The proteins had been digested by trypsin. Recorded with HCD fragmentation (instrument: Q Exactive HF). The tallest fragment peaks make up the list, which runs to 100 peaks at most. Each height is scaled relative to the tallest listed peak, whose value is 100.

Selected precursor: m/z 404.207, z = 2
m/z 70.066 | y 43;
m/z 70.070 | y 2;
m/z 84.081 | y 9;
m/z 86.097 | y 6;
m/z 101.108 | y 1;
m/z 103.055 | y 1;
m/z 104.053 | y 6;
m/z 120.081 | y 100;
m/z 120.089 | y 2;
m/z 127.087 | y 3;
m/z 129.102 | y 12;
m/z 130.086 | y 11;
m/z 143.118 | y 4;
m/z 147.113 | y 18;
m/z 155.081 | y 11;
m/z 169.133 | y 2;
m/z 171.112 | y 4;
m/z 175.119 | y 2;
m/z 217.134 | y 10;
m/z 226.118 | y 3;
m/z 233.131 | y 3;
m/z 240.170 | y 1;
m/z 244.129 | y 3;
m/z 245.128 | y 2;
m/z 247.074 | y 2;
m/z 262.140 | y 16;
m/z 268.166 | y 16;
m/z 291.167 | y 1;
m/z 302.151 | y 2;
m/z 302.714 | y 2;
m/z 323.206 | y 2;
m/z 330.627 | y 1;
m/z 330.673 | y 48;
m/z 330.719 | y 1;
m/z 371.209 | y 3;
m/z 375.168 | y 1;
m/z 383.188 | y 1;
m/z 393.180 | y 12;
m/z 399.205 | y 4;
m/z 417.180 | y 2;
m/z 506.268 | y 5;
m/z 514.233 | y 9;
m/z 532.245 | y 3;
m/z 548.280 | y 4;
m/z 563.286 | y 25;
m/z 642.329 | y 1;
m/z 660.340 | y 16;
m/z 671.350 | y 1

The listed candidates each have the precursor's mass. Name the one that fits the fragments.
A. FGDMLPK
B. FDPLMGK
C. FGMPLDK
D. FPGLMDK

The answer is D.

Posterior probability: 0.99
Fragment matches: 70.066 [imm. P], 84.081 [imm. K-NH3], 86.097 [imm. L/I], 101.108 [imm. K], 104.053 [imm. M], 120.081 [imm. F], 127.087 [internal PG-CO], 129.102 [y1-H2O], 130.086 [y1-NH3], 143.118 [internal GL-CO], 147.113 [y1], 155.081 [internal PG], 171.112 [internal GL], 217.134 [a2], 244.129 [y2-H2O], 245.128 [b2], 247.074 [internal MD], 262.140 [y2], 268.166 [internal PGL], 302.151 [b3], 330.673 [y6(2+)], 375.168 [y3-H2O], 393.180 [y3], 399.205 [internal PGLM], 417.180 [internal GLMD], 506.268 [y4], 514.233 [internal PGLMD], 563.286 [y5], 642.329 [y6-H2O], 660.340 [y6]